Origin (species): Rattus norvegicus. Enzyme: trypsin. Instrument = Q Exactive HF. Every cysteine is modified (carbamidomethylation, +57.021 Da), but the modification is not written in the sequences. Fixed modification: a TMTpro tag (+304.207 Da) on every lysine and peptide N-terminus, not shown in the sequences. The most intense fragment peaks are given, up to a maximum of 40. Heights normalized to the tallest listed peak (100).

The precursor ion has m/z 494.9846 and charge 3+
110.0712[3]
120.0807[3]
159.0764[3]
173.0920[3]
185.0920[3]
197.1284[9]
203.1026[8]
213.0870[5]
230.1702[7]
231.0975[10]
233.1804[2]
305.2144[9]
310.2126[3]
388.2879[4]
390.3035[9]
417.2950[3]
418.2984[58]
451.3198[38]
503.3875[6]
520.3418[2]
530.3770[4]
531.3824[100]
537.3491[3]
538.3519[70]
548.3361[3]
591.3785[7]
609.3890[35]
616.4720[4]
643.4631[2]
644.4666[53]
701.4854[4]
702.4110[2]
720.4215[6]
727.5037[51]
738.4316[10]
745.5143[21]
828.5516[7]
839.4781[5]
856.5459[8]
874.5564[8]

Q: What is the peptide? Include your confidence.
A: LILTEASK
Reliability: 99%

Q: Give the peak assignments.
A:
- int(AS), 159.08
- int(TE-28), 203.10
- int(TE-18), 213.09
- int(TE), 231.10
- whole tag, 305.21
- a1, 390.30
- b1, 418.30
- y1, 451.32
- a2, 503.39
- y2-18, 520.34
- b2, 531.38
- y2, 538.35
- y3-18, 591.38
- y3, 609.39
- a3, 616.47
- b3, 644.47
- y4-18, 720.42
- b4-18, 727.50
- y4, 738.43
- b4, 745.51
- y5, 839.48
- b5-18, 856.55
- b5, 874.56

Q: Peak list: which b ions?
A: b1, b2, b3, b4 and b5.

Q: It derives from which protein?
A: DnaJ homolog subfamily C member 11 (Dnajc11, A6IUF7), residues 501 to 508.

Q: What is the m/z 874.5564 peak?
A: The identity of the m/z 874.5564 peak is b5: the first 5 residues (LILTE), charge 1+.

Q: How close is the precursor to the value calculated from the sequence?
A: Theory gives m/z 494.9844; the error is then +0.4 ppm.